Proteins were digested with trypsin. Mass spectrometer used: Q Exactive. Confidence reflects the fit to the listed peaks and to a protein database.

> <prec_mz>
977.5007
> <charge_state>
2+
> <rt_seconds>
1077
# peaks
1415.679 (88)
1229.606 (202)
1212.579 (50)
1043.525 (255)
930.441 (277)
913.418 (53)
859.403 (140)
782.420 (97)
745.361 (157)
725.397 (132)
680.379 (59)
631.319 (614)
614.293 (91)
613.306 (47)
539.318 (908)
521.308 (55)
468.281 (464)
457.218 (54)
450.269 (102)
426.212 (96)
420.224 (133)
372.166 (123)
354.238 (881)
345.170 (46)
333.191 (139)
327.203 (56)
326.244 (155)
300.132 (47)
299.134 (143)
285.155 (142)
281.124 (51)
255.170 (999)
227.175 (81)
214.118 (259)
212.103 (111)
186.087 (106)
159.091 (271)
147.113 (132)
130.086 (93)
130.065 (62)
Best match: (+27.99)-ILVNAWWLANNPNSWK
Conf.: 0.90
PTMs: formylation on the N-terminus
Molecular formula: C93H132N24O23
Error: -1.5 ppm
Intensity explained: 95%
Cleavages seen: 13 of 15
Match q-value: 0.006
Precursor neutral mass: 1952.987 Da
Order not shown by the fragments: I1-L2, P12-N13
Interpreted peaks: y1 147.113, y2 333.191, y3 420.224, y5 631.319, y6 745.361, y7 859.403, y8 930.441, y9 1043.525, y10 1229.606, y11 1415.679, b2 255.170, b3 354.238, b4 468.281, b5 539.318, b6 725.397, y1-NH3 130.086, y5-H2O 613.306, y5-NH3 614.293, y8-NH3 913.418, y10-NH3 1212.579, b4-H2O 450.269, b5-H2O 521.308, a2 227.175, a3 326.244, internal NA 186.087, internal NP 212.103, internal VN 214.118, internal PNS-H2O 281.124, internal VNA 285.155, internal PNS 299.134, internal ANN 300.132, internal LVN 327.203, internal NAW 372.166, Imm-W 159.091